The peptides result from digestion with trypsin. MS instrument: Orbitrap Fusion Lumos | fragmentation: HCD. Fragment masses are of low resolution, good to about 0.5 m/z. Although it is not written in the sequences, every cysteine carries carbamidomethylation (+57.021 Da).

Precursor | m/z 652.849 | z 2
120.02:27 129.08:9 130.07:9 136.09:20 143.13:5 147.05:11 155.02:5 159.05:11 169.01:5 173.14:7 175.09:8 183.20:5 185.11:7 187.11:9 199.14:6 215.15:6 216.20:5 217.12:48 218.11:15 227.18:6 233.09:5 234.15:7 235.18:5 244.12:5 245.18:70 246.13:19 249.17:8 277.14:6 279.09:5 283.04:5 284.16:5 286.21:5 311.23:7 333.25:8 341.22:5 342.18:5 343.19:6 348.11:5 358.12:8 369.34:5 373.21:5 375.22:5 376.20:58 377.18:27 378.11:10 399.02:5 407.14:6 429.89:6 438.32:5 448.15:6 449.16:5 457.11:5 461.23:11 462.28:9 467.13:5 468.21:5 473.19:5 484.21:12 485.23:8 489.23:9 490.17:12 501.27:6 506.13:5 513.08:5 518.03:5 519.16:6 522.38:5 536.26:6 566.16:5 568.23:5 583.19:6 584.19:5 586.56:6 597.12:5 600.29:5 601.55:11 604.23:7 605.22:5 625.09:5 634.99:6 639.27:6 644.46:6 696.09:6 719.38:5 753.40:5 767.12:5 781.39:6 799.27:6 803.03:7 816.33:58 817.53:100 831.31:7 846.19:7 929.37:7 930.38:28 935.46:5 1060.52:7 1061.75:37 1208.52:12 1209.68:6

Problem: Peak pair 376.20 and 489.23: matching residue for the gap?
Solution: Taking the difference yields 113.03, in agreement with leucine or isoleucine (L/I), residue mass 113.08.

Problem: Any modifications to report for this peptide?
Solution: No, none.

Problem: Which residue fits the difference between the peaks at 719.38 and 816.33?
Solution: Taking the difference yields 96.95, in agreement with proline (P), residue mass 97.05.

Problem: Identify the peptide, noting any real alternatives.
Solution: PFMLPSLADVSK, probability 0.99

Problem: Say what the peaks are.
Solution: 147.05 is y1; 234.15 is y2; 333.25 is y3; 448.15 is y4; 519.16 is y5; 719.38 is y7; 816.33 is y8; 1060.52 is y10; 245.18 is b2; 376.20 is b3; 489.23 is b4; 129.08 is y1-H2O; 130.07 is y1-NH3; 501.27 is y5-H2O; 227.18 is b2-H2O; 358.12 is b3-H2O; 568.23 is b5-H2O; 217.12 is a2; 348.11 is a3; 461.23 is a4; 120.02 is imm F

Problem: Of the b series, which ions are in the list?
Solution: b2, b3 and b4.

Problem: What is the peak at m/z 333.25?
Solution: You are looking at y3 at m/z 333.25, which corresponds to the last 3 residues (VSK), charge 1+.

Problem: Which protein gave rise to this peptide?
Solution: Glutamyl-tRNA(Gln) amidotransferase subunit A, mitochondrial (QRSL1, Q9H0R6, Homo sapiens), residues 265 to 276.